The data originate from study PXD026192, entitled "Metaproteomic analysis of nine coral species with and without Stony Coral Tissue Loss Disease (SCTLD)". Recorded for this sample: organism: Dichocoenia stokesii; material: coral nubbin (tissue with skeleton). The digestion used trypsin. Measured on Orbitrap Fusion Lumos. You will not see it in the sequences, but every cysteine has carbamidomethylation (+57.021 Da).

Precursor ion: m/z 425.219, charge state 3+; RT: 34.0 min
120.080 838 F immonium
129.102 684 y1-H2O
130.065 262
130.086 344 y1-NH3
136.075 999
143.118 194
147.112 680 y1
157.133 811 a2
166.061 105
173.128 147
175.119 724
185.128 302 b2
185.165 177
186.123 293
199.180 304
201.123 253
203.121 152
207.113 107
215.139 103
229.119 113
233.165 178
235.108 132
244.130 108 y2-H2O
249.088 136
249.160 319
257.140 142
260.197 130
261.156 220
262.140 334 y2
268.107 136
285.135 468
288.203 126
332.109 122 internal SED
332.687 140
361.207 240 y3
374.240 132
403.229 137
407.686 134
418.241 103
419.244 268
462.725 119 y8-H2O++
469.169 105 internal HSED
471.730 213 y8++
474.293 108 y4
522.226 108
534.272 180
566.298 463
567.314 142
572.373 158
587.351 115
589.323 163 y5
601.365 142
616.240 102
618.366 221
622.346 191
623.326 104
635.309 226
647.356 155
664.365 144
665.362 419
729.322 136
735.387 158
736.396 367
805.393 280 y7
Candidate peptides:
1) AIFHSEDIVDK: 99%
PTMs: none
Chemical formula: C57H88N14O19
Explained intensity: 34%
Bonds covered: 8 of 10
Measured neutral mass: 1272.635 Da
Residues the ladder does not order: A1-I2, S5-E6